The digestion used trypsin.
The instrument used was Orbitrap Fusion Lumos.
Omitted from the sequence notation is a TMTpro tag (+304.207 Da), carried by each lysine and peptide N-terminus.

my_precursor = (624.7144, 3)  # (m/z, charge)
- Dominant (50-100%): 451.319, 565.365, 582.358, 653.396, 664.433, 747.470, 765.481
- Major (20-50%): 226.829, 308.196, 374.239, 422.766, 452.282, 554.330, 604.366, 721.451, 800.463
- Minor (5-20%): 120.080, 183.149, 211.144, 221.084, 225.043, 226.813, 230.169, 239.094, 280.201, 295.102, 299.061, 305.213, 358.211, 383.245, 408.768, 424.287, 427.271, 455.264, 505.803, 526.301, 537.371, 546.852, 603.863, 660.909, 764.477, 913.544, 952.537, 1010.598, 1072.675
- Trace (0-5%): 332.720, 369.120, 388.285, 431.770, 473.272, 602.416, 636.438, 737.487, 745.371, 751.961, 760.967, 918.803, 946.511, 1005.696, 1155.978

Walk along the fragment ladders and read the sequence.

Precursor at m/z 624.7144 and 3+, hence neutral mass 1871.121 Da.

Stepping through the y ions from the C-terminus, beginning from water plus a proton (19.018):
y1 451.319: +432.301 = K(+304.21)
y2 582.358: +131.039 = M
y3 653.396: +71.038 = A
y4 800.463: +147.067 = F
y5 913.544: +113.081 = L/I
y6 1010.598: +97.054 = P
From the last y ion to the intact peptide (MH+): 861.53 = a stretch that the mass alone does not identify

b series, N-terminal end first, starting from the mass of a proton (1.007):
b1 452.282: +451.275 = F with the terminal +304.21
b2 565.365: +113.083 = L/I
b3 664.433: +99.068 = V
b4 765.481: +101.048 = T
b(n) 1072.675: +307.194 = a stretch that the mass alone does not identify

From b 765.481, y 1010.598 and the neutral mass: 97.06 = P

The peptide matched here is FIVTPPLFAMK; its mass is calculated as 1871.124 Da. Telling L from I takes more than these masses.

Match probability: 99%
Peak labels:
765.481,b(4)
565.365,b(2)
451.319,y(1)
582.358,y(2)
747.470,b(4)-H2O
664.433,b(3)
653.396,y(3)
554.330,y(7)++
452.282,b(1)
800.463,y(4)
308.196,int. PPL
120.080,F immonium
455.264,int. PPLF
1010.598,y(6)
913.544,y(5)
211.144,int. PL
305.213,cleaved tag
526.301,int. PPLFA
424.287,a(1)
537.371,a(2)
183.149,int. PL-CO
505.803,y(6)++
1072.675,b(7)
358.211,int. PLF
636.438,a(3)
737.487,a(4)